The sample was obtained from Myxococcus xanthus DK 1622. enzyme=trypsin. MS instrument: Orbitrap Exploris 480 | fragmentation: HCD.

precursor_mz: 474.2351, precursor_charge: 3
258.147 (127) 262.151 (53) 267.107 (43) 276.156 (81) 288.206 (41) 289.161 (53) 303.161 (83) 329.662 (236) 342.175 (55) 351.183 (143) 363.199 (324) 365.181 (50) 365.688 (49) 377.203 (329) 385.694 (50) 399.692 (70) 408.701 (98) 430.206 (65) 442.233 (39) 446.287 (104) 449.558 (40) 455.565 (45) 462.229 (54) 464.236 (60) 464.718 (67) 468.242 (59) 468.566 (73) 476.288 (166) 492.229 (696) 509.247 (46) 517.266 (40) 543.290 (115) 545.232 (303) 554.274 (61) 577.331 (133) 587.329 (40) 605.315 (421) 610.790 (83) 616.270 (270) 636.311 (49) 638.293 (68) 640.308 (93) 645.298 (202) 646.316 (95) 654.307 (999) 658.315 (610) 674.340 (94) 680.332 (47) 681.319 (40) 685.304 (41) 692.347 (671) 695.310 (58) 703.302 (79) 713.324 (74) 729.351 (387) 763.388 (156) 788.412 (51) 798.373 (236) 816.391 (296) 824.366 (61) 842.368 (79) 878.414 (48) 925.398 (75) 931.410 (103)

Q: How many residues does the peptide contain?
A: 13 residues long.

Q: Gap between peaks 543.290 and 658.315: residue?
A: Taking the difference yields 115.025, in agreement with aspartate (D), residue mass 115.027.

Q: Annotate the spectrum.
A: {"258.147": "y2-H2O", "276.156": "y2", "303.161": "y5++", "329.662": "b6++", "365.181": "b7++", "377.203": "y3", "399.692": "b8-H2O++", "408.701": "b8++", "430.206": "int. SRGE", "468.566": "precursor-NH3+++", "492.229": "y4", "543.290": "b5", "605.315": "y5", "610.790": "y11++", "640.308": "b6-H2O", "645.298": "y12-H2O++", "654.307": "y12++", "658.315": "b6", "674.340": "y6-H2O", "692.347": "y6", "729.351": "b7", "763.388": "y7", "798.373": "b8-H2O", "816.391": "b8", "878.414": "y8"}

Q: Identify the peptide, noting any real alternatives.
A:
  ISRGEDASLDTEK (0.99)

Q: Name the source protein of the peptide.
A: General secretion pathway protein E, N-terminal domain protein (MXAN_4666, Q1D3E1), residues 294 to 306.

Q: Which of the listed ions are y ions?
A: y2, y3, y4, y5, y6, y7, y8, y11 and y12.

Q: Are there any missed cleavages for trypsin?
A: Uncut after R3; total 1.

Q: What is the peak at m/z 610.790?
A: Peak at m/z 610.790, assigned y11++: the last 11 residues (RGEDASLDTEK), charge 2+.